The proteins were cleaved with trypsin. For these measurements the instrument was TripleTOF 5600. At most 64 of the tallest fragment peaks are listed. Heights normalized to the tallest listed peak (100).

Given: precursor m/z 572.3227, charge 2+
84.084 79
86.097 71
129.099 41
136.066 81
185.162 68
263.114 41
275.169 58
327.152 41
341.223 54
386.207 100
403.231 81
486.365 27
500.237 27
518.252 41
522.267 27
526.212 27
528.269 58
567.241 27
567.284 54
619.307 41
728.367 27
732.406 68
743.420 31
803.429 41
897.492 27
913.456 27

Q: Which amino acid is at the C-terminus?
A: Lysine, written K.

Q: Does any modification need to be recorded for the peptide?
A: No, there is none to report.

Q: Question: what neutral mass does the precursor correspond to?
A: 1142.631 Da; that is (m/z − 1.00728) times 2.

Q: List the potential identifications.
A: LVQALTDQAGK, 99%

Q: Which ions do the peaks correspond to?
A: imm L/I at 86.097, a2 at 185.162, y3 at 275.169, b3 at 341.223, y4-NH3 at 386.207, y4 at 403.231, y5-H2O at 500.237, y5 at 518.252, y6 at 619.307, y8 at 803.429, y9-H2O at 913.456

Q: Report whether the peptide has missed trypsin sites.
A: There are none.

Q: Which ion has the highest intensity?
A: Peak m/z 386.207 -> y4-NH3: the last 4 residues (QAGK), charge 1+ after loss of ammonia.

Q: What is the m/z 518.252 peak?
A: Assignment for m/z 518.252: y5, i.e. the last 5 residues (DQAGK), charge 1+.

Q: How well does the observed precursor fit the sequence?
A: The error is +1.1 ppm, given a calculated m/z of 572.3220.